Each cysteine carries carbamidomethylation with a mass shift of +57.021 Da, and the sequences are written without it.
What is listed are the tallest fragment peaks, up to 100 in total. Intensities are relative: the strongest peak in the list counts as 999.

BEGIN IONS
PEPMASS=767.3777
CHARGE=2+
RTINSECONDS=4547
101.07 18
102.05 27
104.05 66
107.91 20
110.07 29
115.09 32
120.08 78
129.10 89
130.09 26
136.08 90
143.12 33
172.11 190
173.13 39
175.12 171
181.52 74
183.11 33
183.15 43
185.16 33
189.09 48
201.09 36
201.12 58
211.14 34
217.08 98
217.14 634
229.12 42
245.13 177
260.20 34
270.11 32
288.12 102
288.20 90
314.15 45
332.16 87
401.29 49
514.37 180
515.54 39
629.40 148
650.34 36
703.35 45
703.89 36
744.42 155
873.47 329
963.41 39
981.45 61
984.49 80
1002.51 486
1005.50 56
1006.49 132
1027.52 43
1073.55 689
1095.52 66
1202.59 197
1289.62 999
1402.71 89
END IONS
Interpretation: MLSEAEEDDILLR
Probability: 0.99
Runners-up: nothing close
Theoretical neutral mass: 1532.7392 Da | Precursor error: +1.1 ppm | Residues whose order the peaks leave open: none
Peak identities: 102.05: Imm-E | 104.05: Imm-M | 173.13: internal LS-CO | 175.12: y1 | 183.11: internal LS-H2O | 189.09: internal SE-CO | 201.09: internal EA | 201.12: internal LS | 217.08: internal SE | 217.14: a2 | 229.12: internal DI | 245.13: b2 | 270.11: internal SEA-H2O | 288.12: internal SEA | 288.20: y2 | 314.15: b3-H2O | 332.16: b3 | 401.29: y3 | 514.37: y4 | 629.40: y5 | 744.42: y6 | 873.47: y7 | 984.49: y8-H2O | 1002.51: y8 | 1073.55: y9 | 1202.59: y10 | 1289.62: y11 | 1402.71: y12

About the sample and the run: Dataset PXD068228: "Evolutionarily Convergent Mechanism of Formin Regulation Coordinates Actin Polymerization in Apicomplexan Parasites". The analysed material came from Toxoplasma gondii ME49. Experimental condition: strain: ME49; extract: in-gel tryptic digest. The protease here was trypsin. The measurements were made on Orbitrap Eclipse.